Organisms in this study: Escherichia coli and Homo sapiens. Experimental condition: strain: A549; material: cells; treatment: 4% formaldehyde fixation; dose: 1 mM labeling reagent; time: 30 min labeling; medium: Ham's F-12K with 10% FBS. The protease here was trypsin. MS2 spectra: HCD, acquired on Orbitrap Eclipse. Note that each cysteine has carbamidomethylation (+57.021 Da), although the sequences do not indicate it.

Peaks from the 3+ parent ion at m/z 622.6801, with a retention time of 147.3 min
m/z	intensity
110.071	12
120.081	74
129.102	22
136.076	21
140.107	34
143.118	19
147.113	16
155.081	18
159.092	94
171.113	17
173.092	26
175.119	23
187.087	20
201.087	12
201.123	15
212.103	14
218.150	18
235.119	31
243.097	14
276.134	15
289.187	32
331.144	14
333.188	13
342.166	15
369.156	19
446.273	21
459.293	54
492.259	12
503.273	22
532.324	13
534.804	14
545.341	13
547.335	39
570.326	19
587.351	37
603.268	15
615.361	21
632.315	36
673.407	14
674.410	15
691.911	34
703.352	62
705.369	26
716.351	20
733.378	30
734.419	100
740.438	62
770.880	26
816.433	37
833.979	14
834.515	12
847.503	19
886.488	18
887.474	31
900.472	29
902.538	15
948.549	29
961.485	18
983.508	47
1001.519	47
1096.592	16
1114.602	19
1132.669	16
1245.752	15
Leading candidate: EAWPHIK[+56.0262]TIFQGIAAK, probability 0.90
Modifications: propionylation on K7
Molecular formula: C89H136N22O22
Calculated monoisotopic mass: 1865.0200 Da
Error: -0.8 ppm
Protein match: 6-phosphogluconate dehydrogenase, decarboxylating (PGD, P52209)
Neutral mass: 1865.018 Da
Order not fixed by the main ion series: E1-A2, G12-I13
Identified fragments:
110.071	12	imm H
120.081	74	imm F
129.102	22	y1-H2O
136.076	21	unknown
140.107	34	unknown
143.118	19	internal GI-CO
147.113	16	y1
155.081	18	unknown
159.092	94	imm W
171.113	17	internal GI
173.092	26	a2
175.119	23	unknown
187.087	20	unknown
201.087	12	b2
201.123	15	y2-NH3
212.103	14	unknown
218.150	18	y2
235.119	31	internal PH
243.097	14	unknown
276.134	15	internal FQ
289.187	32	y3
331.144	14	unknown
333.188	13	unknown
342.166	15	unknown
369.156	19	b3-H2O
446.273	21	unknown
459.293	54	y5
492.259	12	unknown
503.273	22	unknown
532.324	13	internal PHIK[+56.0262]
534.804	14	unknown
545.341	13	unknown
547.335	39	unknown
570.326	19	y6-NH3
587.351	37	y6
603.268	15	b5-H2O
615.361	21	unknown
632.315	36	unknown
673.407	14	unknown
674.410	15	unknown
691.911	34	y12++
703.352	62	unknown
705.369	26	unknown
716.351	20	b6-H2O
733.378	30	unknown
734.419	100	y7
740.438	62	y13++
770.880	26	unknown
816.433	37	b14-NH3++
833.979	14	unknown
834.515	12	unknown
847.503	19	y8
886.488	18	unknown
887.474	31	unknown
900.472	29	b7-H2O
902.538	15	unknown
948.549	29	y9
961.485	18	unknown
983.508	47	unknown
1001.519	47	b8-H2O
1096.592	16	unknown
1114.602	19	b9-H2O
1132.669	16	y10
1245.752	15	y11